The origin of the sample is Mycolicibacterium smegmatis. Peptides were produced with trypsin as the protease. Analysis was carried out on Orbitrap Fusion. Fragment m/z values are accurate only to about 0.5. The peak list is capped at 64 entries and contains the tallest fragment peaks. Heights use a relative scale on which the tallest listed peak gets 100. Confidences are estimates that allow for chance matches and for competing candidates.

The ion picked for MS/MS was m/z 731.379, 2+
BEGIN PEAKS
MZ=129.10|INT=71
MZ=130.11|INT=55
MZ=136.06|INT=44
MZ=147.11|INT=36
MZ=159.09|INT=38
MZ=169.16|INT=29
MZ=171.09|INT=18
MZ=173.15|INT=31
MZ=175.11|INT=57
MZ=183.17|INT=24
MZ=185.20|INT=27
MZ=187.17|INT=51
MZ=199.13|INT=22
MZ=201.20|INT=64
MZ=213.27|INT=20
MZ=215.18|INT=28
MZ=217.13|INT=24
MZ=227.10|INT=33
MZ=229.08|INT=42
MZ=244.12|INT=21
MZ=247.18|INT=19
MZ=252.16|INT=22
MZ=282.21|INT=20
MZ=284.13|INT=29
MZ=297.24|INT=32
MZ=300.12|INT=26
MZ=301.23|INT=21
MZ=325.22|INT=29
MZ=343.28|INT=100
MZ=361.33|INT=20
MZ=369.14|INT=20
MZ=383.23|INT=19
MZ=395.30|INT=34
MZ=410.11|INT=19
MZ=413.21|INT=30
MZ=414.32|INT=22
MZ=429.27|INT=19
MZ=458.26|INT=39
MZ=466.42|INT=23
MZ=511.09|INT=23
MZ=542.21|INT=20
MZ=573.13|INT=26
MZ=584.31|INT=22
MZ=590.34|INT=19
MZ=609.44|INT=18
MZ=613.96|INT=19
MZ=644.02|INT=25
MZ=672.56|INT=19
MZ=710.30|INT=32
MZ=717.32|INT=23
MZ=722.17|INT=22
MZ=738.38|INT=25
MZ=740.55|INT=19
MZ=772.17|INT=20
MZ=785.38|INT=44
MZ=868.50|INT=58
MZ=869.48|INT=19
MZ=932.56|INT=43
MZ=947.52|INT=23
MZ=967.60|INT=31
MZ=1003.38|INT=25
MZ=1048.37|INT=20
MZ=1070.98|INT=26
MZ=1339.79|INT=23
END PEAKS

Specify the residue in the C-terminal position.
K, lysine.

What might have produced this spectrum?
LDTTVM(ox)LVDDPVK
Match confidence: 99%

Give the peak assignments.
m/z 129.10: y1-H2O
m/z 147.11: y1
m/z 201.20: a2
m/z 229.08: b2
m/z 325.22: y3-H2O
m/z 343.28: y3
m/z 413.21: b4-H2O
m/z 458.26: y4
m/z 785.38: y7
m/z 932.56: y8

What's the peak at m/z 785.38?
The ion observed at m/z 785.38 is y7. It represents the last 7 residues (LVDDPVK), charge 1+.

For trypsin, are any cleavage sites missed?
The peptide contains none.